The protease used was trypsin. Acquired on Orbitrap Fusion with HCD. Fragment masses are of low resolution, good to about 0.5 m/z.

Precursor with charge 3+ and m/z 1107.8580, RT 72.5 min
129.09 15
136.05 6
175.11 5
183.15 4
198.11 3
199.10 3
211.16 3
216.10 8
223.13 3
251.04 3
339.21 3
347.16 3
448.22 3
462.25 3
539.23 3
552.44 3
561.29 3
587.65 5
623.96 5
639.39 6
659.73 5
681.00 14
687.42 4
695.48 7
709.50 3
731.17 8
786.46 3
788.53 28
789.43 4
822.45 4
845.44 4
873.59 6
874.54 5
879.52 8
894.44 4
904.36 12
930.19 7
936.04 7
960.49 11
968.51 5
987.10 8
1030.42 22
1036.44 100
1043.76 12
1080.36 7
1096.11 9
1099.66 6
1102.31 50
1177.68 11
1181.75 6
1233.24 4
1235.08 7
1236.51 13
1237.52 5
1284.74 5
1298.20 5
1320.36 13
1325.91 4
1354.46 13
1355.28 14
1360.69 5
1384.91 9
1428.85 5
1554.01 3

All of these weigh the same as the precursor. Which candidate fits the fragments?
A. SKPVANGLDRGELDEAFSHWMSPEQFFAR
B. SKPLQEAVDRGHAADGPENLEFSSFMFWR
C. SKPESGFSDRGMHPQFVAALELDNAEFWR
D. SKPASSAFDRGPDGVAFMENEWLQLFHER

The peptide is SKPLQEAVDRGHAADGPENLEFSSFMFWR (B). Number of matched b and y ions: 6 for A, 24 for B, 5 for C and 6 for D.

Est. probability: 0.99
Peak identities:
ion	m/z
y1	175.11
b2-H2O	198.11
b2	216.10
y4	639.39
b13 2+	695.48
b14 2+	731.17
y5	786.46
b15 2+	788.53
y13 2+	845.44
b18 2+	930.19
y7	960.49
b9	968.51
b19 2+	987.10
y27 3+	1036.44
b20 2+	1043.76
y20 2+	1177.68
y21 2+	1235.08
y9	1236.51
y9 isotope	1237.52
y22 2+	1284.74
y23 2+	1320.36
y24 2+	1384.91
y27 2+	1554.01